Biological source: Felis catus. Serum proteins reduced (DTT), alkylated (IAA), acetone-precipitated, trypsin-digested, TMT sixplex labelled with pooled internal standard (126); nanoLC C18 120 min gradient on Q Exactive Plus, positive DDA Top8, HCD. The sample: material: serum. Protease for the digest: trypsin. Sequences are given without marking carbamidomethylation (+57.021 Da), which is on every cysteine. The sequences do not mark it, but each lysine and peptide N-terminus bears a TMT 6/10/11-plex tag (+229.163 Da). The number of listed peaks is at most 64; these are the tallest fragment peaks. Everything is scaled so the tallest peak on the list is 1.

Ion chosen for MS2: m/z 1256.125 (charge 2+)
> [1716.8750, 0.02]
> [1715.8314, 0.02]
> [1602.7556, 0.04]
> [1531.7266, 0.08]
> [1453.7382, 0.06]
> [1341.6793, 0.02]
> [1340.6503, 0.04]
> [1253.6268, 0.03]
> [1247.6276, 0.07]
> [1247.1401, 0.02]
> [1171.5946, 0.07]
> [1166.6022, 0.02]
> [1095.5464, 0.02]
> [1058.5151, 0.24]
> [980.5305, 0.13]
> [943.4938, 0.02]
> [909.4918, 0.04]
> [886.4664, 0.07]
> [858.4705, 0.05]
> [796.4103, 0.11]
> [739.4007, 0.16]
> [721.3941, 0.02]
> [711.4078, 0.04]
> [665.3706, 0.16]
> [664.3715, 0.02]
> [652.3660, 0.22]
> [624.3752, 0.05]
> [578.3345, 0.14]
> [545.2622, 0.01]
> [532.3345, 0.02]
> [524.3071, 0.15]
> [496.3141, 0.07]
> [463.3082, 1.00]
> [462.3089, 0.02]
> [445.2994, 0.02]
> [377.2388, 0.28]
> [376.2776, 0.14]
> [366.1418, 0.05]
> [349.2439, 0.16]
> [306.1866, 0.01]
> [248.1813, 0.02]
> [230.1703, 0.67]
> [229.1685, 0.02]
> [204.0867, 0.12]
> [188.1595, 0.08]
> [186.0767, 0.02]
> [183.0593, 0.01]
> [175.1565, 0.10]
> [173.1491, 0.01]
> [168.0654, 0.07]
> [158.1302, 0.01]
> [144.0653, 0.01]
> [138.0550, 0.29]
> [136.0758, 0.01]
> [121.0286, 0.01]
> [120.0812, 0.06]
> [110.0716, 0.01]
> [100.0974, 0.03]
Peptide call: FFQSFGDLSSADAIMSN[Deamidated]SK - 0.99
Modified residues: deamidation on N17
Monoisotopic mass: 2510.2405 Da
Share of listed intensity explained: 82%
Measured neutral mass: 2510.235 Da
Peaks accounted for: {"120.08": "immonium F", "230.17": "tag ion", "349.24": "a1", "376.28": "y1", "377.24": "b1", "445.30": "y2-H2O", "463.31": "y2", "496.31": "a2", "524.31": "b2", "578.33": "y3", "624.38": "a3", "652.37": "b3", "665.37": "y4", "711.41": "a4", "721.39": "b4-H2O", "739.40": "b4", "796.41": "y5", "858.47": "a5", "886.47": "b5", "909.49": "y6", "943.49": "b6", "980.53": "y7", "1058.52": "b7", "1095.55": "y8", "1166.60": "y9", "1171.59": "b8", "1247.14": "precursor-H2O^2", "1247.63": "precursor-NH3^2", "1253.63": "y10", "1340.65": "y11", "1453.74": "y12", "1531.73": "b12", "1602.76": "b13", "1715.83": "b14"}